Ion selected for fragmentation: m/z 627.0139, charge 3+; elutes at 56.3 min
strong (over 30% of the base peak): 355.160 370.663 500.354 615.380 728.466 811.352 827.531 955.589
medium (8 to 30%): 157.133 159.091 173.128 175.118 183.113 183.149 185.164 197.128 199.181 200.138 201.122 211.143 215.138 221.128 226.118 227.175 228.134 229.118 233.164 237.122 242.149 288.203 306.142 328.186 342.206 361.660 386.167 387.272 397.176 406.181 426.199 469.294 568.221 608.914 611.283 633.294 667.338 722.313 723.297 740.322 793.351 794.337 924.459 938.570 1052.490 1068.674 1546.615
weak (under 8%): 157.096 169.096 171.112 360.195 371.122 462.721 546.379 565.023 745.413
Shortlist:
- QADAPQEALQVLDIVLR (near certain, 99%)
Modified residues: none; Elemental formula: C82H139N23O27; Calculated mass: 1878.0211 Da; Bonds covered: 12 of 16; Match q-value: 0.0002; Neutral mass: 1878.020 Da; Order not fixed by the main ion series: Q1-A4, P5-Q6
Ion assignments: 169.096 = int. AP; 175.118 = y_1; 200.138 = int. QV-CO; 201.122 = int. LD-CO; 226.118 = int. PQ; 228.134 = int. QV; 229.118 = int. LD; 242.149 = int. LQ; 288.203 = y_2; 328.186 = int. VLD; 355.160 = int. PQE; 386.167 = b_4; 387.272 = y_3; 426.199 = int. APQE; 469.294 = y_8-H2O^2; 500.354 = y_4; 611.283 = b_6; 615.380 = y_5; 667.338 = int. PQEALQ; 722.313 = b_7-H2O; 723.297 = b_7-NH3; 728.466 = y_6; 740.322 = b_7; 793.351 = b_8-H2O; 794.337 = b_8-NH3; 811.352 = b_8; 827.531 = y_7; 938.570 = y_8-NH3; 955.589 = y_8; 1052.490 = b_10; 1068.674 = y_9

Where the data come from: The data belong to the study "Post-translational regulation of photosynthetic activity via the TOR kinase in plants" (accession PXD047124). The sample is from Nicotiana benthamiana. Protease for the digest: trypsin. Instrument = Q Exactive; fragmentation = HCD.